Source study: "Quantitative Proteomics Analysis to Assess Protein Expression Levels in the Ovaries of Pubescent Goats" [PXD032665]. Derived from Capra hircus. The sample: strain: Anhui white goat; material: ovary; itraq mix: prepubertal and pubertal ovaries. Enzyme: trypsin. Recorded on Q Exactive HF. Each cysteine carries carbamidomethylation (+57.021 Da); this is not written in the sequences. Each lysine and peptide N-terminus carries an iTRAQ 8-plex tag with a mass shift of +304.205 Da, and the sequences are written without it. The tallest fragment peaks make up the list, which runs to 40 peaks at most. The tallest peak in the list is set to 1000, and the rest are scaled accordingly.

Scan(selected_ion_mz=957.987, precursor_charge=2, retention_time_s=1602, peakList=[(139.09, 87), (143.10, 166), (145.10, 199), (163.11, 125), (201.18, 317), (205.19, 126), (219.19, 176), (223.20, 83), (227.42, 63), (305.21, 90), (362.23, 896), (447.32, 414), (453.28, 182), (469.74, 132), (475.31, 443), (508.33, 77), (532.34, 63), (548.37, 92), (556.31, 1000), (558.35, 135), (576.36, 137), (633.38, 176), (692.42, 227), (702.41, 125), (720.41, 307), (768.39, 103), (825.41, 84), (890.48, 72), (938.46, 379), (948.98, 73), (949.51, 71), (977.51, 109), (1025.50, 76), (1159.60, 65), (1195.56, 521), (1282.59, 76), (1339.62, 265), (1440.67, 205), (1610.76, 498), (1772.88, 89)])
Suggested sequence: GLTGS[+79.9663]PGSPGPDGK - 65%; else GLTGSPGS[+79.9663]PGPDGK - 15%
The doubt is over which residue is modified.
Assigned peaks, taking the likeliest candidate:
508.33: y2
720.41: y4
1282.59: y10
1339.62: y11
1440.67: y12
362.23: b1
475.31: b2
576.36: b3
633.38: b4
1195.56: b10
558.35: b3-H2O
702.41: b5-H3PO4
447.32: a2
548.37: a3
948.98: parent-H2O++
305.21: whole tag